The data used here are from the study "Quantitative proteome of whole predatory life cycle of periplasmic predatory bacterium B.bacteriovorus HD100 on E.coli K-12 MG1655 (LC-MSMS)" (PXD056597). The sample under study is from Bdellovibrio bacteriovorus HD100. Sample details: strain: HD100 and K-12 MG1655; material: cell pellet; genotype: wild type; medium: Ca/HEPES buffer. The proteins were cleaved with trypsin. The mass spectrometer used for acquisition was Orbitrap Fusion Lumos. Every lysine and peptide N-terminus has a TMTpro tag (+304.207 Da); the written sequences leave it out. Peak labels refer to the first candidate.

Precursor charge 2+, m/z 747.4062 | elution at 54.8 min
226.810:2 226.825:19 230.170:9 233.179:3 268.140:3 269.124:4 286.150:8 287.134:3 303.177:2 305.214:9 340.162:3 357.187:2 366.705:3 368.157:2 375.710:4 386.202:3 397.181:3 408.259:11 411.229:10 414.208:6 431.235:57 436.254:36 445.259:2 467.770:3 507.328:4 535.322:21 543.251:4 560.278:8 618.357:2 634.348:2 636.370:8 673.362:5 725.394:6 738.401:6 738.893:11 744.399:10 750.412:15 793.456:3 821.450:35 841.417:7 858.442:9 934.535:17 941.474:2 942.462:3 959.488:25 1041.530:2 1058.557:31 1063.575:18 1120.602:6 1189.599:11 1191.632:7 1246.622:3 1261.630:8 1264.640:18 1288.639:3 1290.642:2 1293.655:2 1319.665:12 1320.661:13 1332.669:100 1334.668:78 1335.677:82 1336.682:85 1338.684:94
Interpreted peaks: 269.124 is int TNA-H2O, 286.150 is y2-NH3, 287.134 is int TNA, 303.177 is y2, 305.214 is tag ion, 357.187 is y3-NH3, 386.202 is int VTNA, 408.259 is a1, 414.208 is y4-NH3, 431.235 is y4, 436.254 is b1, 507.328 is a2, 535.322 is b2, 543.251 is y5-NH3, 560.278 is y5, 618.357 is b3-H2O, 636.370 is b3, 673.362 is y6, 738.401 is precursor-H2O++, 738.893 is precursor-NH3++, 744.399 is y7, 750.412 is b4, 793.456 is a5, 821.450 is b5, 841.417 is y8-NH3, 858.442 is y8, 934.535 is b6, 941.474 is y9-H2O, 942.462 is y9-NH3, 959.488 is y9, 1041.530 is y10-NH3, 1058.557 is y10, 1063.575 is b7, 1120.602 is b8, 1191.632 is b9
Best hit: MVTNAIEGAQR, 0.99
Modified residues: only the fixed ones; Calculated monoisotopic mass: 1492.7993 Da; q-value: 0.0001; Protein match: Protein translocase subunit SecA (secA, Q6MR29); Protein positions: 609-619; Taxon: Bdellovibrio bacteriovorus; Observed mass: 1492.798 Da